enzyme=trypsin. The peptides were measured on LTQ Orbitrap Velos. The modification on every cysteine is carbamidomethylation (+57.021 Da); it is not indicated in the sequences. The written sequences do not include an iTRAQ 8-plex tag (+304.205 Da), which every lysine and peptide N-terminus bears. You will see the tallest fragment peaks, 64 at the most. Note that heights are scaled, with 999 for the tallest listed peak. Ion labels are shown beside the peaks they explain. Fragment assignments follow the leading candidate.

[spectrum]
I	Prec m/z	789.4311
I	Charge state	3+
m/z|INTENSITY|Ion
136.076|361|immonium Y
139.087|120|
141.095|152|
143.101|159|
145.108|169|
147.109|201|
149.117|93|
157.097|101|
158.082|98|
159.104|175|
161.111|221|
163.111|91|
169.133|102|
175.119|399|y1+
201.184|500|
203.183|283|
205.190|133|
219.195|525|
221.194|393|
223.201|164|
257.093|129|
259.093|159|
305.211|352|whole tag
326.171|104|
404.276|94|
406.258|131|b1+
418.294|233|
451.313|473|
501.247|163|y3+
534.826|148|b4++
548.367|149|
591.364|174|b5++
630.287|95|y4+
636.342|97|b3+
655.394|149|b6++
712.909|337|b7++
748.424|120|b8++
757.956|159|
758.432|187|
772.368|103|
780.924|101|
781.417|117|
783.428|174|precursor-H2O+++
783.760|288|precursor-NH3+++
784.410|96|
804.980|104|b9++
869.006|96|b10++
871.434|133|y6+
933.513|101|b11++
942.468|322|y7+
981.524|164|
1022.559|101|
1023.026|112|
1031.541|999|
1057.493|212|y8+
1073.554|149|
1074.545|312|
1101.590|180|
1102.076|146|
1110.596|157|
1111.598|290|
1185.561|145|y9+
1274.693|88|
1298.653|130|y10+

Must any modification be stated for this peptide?
No.

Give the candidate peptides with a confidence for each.
TTEKLQDALQEYYR 99%

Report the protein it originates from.
FAD-binding domain-containing protein (PTTT1_LOCUS5218, A0A8J9S087), residues 264 to 277.

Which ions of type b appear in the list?
b1, b3, b4, b5, b6, b7, b8, b9, b10 and b11.

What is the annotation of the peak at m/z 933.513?
At m/z 933.513 the ion is b11++, which denotes the first 11 residues (TTEKLQDALQE), charge 2+.

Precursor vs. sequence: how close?
The mass error is -1.0 ppm, as the calculated m/z is 789.4319.